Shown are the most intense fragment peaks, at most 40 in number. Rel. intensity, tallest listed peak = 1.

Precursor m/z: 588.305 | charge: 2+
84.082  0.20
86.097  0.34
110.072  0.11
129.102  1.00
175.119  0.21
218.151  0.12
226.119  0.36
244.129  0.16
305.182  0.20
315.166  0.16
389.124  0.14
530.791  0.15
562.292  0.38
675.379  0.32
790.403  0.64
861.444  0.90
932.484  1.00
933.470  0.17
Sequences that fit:
1. DKAADLTQSAR: 99%
Chemical formula: C47H82N16O19; Calculated monoisotopic mass: 1174.5942 Da; Matched intensity: 74%; Cleavages seen: 7 of 10; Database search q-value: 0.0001; Residues whose order the peaks leave open: T7-A10
Peaks accounted for:
84.082  0.20 (imm(K-NH3))
86.097  0.34 (imm(L/I))
110.072  0.11 (unassigned)
129.102  1.00 (unassigned)
175.119  0.21 (y1)
218.151  0.12 (unassigned)
226.119  0.36 (b2-H2O)
244.129  0.16 (b2)
305.182  0.20 (unassigned)
315.166  0.16 (b3)
389.124  0.14 (unassigned)
530.791  0.15 (y10++)
562.292  0.38 (y5)
675.379  0.32 (y6)
790.403  0.64 (y7)
861.444  0.90 (y8)
932.484  1.00 (y9)
933.470  0.17 (unassigned)

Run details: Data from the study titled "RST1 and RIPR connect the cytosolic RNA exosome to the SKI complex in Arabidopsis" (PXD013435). The sample was obtained from Arabidopsis thaliana. Proteins were cut into peptides with trypsin. Instrument used: Q Exactive.